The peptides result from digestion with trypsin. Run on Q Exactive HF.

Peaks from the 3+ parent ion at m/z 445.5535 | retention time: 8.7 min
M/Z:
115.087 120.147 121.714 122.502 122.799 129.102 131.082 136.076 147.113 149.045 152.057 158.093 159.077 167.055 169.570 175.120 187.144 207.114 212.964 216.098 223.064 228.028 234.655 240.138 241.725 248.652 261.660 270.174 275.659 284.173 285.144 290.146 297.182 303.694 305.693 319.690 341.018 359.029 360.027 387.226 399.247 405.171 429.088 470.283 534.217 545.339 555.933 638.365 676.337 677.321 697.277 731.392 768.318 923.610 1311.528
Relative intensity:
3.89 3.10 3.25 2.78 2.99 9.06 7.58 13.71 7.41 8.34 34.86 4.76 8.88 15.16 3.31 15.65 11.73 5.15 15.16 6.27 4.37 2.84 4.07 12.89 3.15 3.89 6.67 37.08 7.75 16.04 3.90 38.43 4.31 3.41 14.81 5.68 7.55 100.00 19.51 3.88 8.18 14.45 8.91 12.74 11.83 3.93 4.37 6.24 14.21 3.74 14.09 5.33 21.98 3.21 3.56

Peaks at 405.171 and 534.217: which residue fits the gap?
For a gap of 129.046, the match is glutamate (E), with residue mass 129.043.

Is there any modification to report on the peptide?
Yes. Reportable: deamidation on N9.

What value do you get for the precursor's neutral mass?
First m/z − 1.00728, then × 3: 1333.639 Da.

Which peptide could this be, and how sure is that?
  RKNPAAYEN[+0.9840]DR, probability 0.99

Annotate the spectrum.
imm. Y = 136.076 | y1-NH3 = 158.093 | y1 = 175.120 | b4-NH3 2+ = 240.138 | b4 2+ = 248.652 | b5-NH3 2+ = 275.659 | b5 2+ = 284.173 | y2 = 290.146 | b6 2+ = 319.690 | b3 = 399.247 | y3 = 405.171 | y4 = 534.217 | b6 = 638.365 | y5 = 697.277 | y6 = 768.318

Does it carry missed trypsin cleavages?
2 missed, following R1 and K2.